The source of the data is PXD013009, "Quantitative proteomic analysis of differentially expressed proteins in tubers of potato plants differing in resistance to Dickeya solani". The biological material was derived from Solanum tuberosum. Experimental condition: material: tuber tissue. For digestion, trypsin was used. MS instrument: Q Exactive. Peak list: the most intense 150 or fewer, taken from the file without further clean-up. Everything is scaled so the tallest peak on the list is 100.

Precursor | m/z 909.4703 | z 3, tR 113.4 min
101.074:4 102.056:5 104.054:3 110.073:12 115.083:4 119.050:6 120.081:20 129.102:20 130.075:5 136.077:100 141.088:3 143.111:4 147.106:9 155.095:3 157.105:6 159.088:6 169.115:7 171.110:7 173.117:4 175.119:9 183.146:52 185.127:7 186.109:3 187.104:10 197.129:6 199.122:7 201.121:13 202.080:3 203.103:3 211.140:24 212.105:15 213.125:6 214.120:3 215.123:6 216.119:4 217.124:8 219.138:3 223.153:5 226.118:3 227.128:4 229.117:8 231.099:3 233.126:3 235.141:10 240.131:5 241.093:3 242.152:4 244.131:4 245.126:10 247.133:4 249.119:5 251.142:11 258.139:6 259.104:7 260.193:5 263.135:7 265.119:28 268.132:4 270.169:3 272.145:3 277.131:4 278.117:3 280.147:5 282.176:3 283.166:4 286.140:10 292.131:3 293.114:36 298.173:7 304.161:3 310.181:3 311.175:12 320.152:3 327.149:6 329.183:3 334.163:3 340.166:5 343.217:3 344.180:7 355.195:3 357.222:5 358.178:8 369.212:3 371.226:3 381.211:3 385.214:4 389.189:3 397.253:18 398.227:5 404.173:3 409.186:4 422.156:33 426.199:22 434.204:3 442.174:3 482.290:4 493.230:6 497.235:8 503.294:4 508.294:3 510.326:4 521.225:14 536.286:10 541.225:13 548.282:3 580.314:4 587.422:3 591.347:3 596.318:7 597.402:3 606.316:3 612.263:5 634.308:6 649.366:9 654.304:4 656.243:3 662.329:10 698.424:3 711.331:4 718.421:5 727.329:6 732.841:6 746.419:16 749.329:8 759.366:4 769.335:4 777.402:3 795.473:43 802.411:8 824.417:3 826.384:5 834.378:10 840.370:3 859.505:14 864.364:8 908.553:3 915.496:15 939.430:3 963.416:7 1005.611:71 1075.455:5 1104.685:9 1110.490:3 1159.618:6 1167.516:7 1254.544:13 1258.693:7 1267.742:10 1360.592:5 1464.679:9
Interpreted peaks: {"136.077": "imm. Y", "1005.611": "y(9)", "795.473": "y(7)", "293.114": "b(2)", "422.156": "b(3)", "265.119": "a(2)", "426.199": "internal DPNV", "129.102": "y(1)-H2O", "397.253": "y(3)", "521.225": "b(4)", "110.073": "imm. H", "1267.742": "y(11)", "536.286": "internal PTSLH", "286.140": "internal VDA", "649.366": "internal PTSLHI", "1104.685": "y(10)", "497.235": "internal PNVDA", "864.364": "b(7)", "749.329": "b(6)", "634.308": "b(5)", "493.230": "a(4)", "1360.592": "b(12)", "1075.455": "b(9)", "102.056": "imm. E", "698.424": "y(6)", "606.316": "a(5)"}
Proposed sequence: YEEVLDDPNVDAVYVPLPTSLHIK
Confidence: firm, 99%
Other contenders: none found
Mods: none
Molecular formula: C125H192N28O40
Error: +1.5 ppm
Explained intensity: 40%
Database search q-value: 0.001